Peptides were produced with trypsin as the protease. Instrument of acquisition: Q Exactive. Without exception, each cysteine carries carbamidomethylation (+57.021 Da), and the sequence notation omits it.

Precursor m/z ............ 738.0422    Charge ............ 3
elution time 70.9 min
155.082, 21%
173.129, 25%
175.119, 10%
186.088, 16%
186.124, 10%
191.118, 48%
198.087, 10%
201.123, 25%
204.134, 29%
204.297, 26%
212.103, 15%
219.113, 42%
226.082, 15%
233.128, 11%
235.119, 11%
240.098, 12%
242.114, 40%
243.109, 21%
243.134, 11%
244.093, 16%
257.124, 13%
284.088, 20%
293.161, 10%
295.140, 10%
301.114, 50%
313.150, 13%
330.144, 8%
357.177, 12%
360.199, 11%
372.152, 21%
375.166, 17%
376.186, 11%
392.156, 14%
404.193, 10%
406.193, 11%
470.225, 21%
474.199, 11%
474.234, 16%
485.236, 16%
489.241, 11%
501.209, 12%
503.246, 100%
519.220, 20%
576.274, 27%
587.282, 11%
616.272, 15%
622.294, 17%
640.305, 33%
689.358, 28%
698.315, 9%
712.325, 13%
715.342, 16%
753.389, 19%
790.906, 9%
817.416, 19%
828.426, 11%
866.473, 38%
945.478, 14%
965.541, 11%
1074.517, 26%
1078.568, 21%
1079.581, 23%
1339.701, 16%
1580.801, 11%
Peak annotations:
- y2+ +GK, 204.13
- y4+ +SD, 406.19
- y5+ +P, 503.25
- y6+ +H, 640.31
- y7+ +I, 753.39
- y8+ +I, 866.47
- y9+ +V, 965.54
- y10+ +N, 1079.58
- y12+ +PY, 1339.70
- y15+ +PGS, 1580.80
- y15++, 790.91
- b2+ +FA, 219.11
- b4+ +GQ, 404.19
- b5+ +D, 519.22
- y2-H2O+, 186.12
- y5-H2O+, 485.24
- y6-H2O+, 622.29
- b5-H2O+, 501.21
- b7-NH3+, 712.33
- a2+, 191.12
- int(PGS), 242.11
- int(AGQ), 257.12
- int(GQD), 301.11
- int(QDI), 357.18
- int(AGQD), 372.15
- int(PYN), 375.17
- int(PYNV), 474.23
- int(PGSPYN), 616.27
Shortlist:
#1 FAGQDIPGSPYNVIIHPSDGK | very strong, 99%
PTMs: none
Calculated mass: 2211.0960 Da
Precursor error: +3.9 ppm
Matched intensity: 54%
Bond coverage: 13 of 20
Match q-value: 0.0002